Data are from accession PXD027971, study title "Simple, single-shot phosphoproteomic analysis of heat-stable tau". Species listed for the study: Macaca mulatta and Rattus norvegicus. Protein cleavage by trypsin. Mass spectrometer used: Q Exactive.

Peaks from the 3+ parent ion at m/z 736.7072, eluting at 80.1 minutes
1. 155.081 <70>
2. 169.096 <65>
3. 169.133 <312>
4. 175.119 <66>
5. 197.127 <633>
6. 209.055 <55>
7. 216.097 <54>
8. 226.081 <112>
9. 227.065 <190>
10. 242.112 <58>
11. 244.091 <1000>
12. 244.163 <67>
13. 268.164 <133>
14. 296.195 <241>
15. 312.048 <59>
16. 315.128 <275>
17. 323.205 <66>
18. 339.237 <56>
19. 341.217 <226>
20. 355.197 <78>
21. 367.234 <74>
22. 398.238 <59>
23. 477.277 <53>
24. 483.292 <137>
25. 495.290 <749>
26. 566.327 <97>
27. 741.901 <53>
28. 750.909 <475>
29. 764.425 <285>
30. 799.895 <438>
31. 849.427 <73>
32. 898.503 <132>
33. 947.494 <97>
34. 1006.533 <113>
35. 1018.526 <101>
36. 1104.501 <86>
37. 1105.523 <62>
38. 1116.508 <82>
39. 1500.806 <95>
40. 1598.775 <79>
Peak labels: int PG (155.081); int AP (169.096); int PV-CO (169.133); int PV (197.127); a2 (216.097); b2-H2O (226.081); b2-NH3 (227.065); int PGS (242.112); b2 (244.091); y2 (244.163); int APV (268.164); int PVV (296.195); b3 (315.128); y3-H2O (323.205); y3 (341.217); int PGSL (355.197); int APVV (367.234); y4 (398.238); int PGSLK (483.292); y5 (495.290); y6 (566.327); y16-H3PO4++ (750.909); y8 (764.425); y16++ (799.895); y17++ (849.427); y19-H3PO4++ (898.503); y19++ (947.494); y11-H3PO4 (1018.526); y11 (1116.508); y16-H3PO4 (1500.806); y16 (1598.775)
Rank 1: DQAPVVPGSLKGQS(+79.97)PTAPGPPK
Match probability: 99%
Alternative assignments: none found
Modified residues: phosphorylation on S14 | Formula: C94H155N26O33P | Calculated monoisotopic mass: 2207.0987 Da | Error: +0.5 ppm | Bonds covered: 11 of 21 | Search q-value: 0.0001 | Protein's organism: Rattus norvegicus | Measured neutral mass: 2207.100 Da | Stretches of unproven order: D1-Q2, P4-V5, P7-K11, G12-S14, P15-T16, P21-K22